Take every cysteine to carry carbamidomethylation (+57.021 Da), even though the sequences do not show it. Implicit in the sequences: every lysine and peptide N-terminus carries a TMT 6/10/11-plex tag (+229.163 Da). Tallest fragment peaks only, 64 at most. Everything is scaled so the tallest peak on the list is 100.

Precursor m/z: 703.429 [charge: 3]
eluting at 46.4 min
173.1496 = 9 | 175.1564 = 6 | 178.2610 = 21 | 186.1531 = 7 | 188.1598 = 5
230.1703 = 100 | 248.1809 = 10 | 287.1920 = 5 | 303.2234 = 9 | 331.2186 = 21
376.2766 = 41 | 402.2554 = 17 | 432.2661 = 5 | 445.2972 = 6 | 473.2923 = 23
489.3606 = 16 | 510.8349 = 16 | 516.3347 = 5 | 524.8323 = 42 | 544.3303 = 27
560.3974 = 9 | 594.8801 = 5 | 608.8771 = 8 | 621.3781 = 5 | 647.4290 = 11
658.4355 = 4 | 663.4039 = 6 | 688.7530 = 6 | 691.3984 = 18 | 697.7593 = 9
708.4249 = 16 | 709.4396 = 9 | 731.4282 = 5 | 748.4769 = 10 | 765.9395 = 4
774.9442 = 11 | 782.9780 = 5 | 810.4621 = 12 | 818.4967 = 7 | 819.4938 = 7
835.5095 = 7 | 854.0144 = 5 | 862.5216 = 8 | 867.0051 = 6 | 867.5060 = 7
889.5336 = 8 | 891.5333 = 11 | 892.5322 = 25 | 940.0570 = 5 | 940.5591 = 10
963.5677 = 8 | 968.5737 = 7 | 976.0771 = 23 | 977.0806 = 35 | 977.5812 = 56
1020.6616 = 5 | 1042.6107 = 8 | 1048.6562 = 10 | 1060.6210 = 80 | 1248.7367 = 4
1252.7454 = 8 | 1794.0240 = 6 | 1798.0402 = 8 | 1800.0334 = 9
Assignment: TAAAFKPAGSTSAIK [99%]
Modifications: only the fixed ones
Formula: C87[13C]12H165N20[15N]3O26
Backbone bonds with an ion: 14 of 14
Protein: PDZ and LIM domain 5 (Pdlim5, A0A8C2N4Q4)
Residues: 364-378
Species: Cricetulus griseus
Identified fragments: 230.1703 is cleaved tag | 303.2234 is a1 | 331.2186 is b1 | 376.2766 is y1 | 402.2554 is b2 | 445.2972 is a3 | 473.2923 is b3 | 489.3606 is y2 | 516.3347 is a4 | 524.8323 is b6++ | 544.3303 is b4 | 560.3974 is y3 | 608.8771 is b8++ | 647.4290 is y4 | 663.4039 is a5 | 691.3984 is b5 | 697.7593 is precursor-NH3+++ | 709.4396 is y10++ | 731.4282 is b11++ | 748.4769 is y5 | 765.9395 is b12-H2O++ | 774.9442 is b12++ | 782.9780 is y11++ | 810.4621 is b13++ | 818.4967 is y12++ | 835.5095 is y6 | 854.0144 is y13++ | 867.0051 is b14++ | 867.5060 is b14++ M+1 | 889.5336 is y14++ | 892.5322 is y7 | 963.5677 is y8 | 1020.6616 is a6 | 1042.6107 is y9-H2O | 1048.6562 is b6 | 1060.6210 is y9

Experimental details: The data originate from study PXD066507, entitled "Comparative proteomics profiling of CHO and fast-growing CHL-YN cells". The sample originates from Cricetulus griseus. Recorded for this sample: tmt channels: CHO-K1-IgG cells, CHL-YN-IgG cells, lung tissue (triplicates); fraction: 24. Protease used: trypsin. Fragment spectra were generated by HCD and measured on Orbitrap Fusion Lumos.